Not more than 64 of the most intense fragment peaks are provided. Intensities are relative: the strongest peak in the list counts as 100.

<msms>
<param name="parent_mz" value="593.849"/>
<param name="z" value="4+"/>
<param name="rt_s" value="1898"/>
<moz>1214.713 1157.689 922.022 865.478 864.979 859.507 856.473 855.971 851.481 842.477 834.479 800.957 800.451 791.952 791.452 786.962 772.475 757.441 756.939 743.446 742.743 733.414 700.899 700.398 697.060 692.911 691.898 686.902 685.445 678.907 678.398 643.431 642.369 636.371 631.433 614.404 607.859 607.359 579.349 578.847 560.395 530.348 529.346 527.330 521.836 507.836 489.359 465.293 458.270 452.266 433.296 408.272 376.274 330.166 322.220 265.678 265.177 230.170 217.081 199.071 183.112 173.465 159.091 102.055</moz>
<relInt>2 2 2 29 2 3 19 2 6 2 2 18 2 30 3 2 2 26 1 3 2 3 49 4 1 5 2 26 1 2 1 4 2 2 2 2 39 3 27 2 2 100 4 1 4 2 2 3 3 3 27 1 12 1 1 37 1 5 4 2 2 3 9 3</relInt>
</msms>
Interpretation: (tmt)-VK(tmt)ENIDGWLSELPGK(tmt)
Match confidence: 0.99
Calculated monoisotopic mass: 2371.3720 Da
Bonds covered: 12 of 14
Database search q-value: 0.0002
Protein's organism: Chaetomium thermophilum
Order not fixed by the main ion series: V1-E3
Fragment matches: E immonium at 102.055, W immonium at 159.091, int. SE-H2O at 199.071, int. SE at 217.081, whole tag at 230.170, y3++ at 265.678, y4++ at 322.220, int. LSE at 330.166, y1+ at 376.274, b3++ at 408.272, y2+ at 433.296, b4++ at 465.293, b5++ at 521.836, y3+ at 530.348, b6++ at 579.349, b7++ at 607.859, y4+ at 643.431, b8-H2O++ at 691.898, b8++ at 700.899, b9++ at 757.441, y5+ at 772.475, b10-H2O++ at 791.952, b10++ at 800.957, y6-NH3+ at 842.477, b11-H2O++ at 856.473, y6+ at 859.507, b11++ at 865.478, b12++ at 922.022, b6+ at 1157.689, b7+ at 1214.713

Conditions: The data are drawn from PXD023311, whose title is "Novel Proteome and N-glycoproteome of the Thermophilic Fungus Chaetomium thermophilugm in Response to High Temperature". The origin of the sample is Thermochaetoides thermophila. Conditions of this sample: strain: CGMCC 3.17990; material: mycelium; medium: CCM medium; time: 3 days growth; temperature: 30, 50 and 55 °C mixed in one TMT set; fraction: 10. Digested with trypsin. The instrument was Q Exactive Plus, and the fragmentation method was HCD.